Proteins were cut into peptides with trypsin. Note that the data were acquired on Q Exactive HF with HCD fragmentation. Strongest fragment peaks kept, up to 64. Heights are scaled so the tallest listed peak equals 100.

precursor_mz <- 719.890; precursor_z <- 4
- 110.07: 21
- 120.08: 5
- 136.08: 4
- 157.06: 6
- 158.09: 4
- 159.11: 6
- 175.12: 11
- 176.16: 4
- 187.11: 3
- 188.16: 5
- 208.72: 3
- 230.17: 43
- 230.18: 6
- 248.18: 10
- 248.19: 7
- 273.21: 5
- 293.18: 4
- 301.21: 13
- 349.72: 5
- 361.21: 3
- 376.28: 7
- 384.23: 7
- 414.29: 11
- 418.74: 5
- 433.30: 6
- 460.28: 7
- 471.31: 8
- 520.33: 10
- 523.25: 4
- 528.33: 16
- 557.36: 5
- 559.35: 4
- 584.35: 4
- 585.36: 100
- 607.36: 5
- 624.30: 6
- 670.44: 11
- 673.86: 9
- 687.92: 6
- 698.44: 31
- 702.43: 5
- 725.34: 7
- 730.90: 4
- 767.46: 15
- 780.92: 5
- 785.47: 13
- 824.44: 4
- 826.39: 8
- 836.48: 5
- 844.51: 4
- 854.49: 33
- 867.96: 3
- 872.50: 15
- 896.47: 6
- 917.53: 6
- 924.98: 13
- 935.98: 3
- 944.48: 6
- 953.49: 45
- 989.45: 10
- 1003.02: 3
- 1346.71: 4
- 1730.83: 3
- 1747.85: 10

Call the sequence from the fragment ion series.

The precursor at m/z 719.890 with charge 4+ has a neutral mass of 2875.531 Da.

y ladder from the C-terminus, baseline water + proton = 19.018:
y1 175.12: +156.10 = R
y 523.25: +348.13 = a stretch of undetermined residues
y 624.30: +101.05 = T
y 725.34: +101.04 = T
y 826.39: +101.05 = T
y 989.45: +163.06 = Y
y 1346.71: +357.26 = K(+229.16)
Step from the final y ion to the whole peptide (MH+): 1529.83 = a stretch of undetermined residues

b-ion series, N-terminus onward, starting at 1.007 (a proton):
b1 301.21: +300.20 = A with the terminal +229.16
b2 414.29: +113.08 = L/I
b3 471.31: +57.02 = G
b4 528.33: +57.02 = G
b5 585.36: +57.03 = G
b6 698.44: +113.08 = L/I
b7 785.47: +87.03 = S
b8 872.50: +87.03 = S

From b 872.50, y 1346.71 and the neutral mass: 658.34 = a stretch of undetermined residues

Result: [+229.1629]-ALGGGLSS<658.34>K[+229.1629]YTTT<348.13>R, incomplete where a mass is shown. Mass does not tell L from I, so L stands for either.

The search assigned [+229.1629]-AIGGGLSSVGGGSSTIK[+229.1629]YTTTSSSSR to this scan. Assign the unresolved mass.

The gap of 658.34 is VGGGSSTI, calculated 658.329.
The gap of 348.13 is SSSS, calculated 348.128.
Total: 2875.529 Da calculated, 2875.531 Da from the precursor.

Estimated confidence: very strong
Matched peaks:
  136.08 imm(Y)
  158.09 y1-NH3
  159.11 SV-CO internal
  175.12 y1
  187.11 SV internal
  230.17 intact tag
  273.21 a1
  301.21 b1
  414.29 b2
  471.31 b3
  523.25 y5
  528.33 b4
  557.36 a5
  585.36 b5
  624.30 y6
  670.44 a6
  673.86 y10 2+
  698.44 b6
  725.34 y7
  767.46 b7-H2O
  780.92 y12 2+
  785.47 b7
  824.44 y13 2+
  826.39 y8
  844.51 a8
  854.49 b8-H2O
  867.96 y14 2+
  872.50 b8
  896.47 y15 2+
  924.98 y16 2+
  944.48 y17-H2O 2+
  953.49 y17 2+
  989.45 y9
  1003.02 y18 2+
  1346.71 y10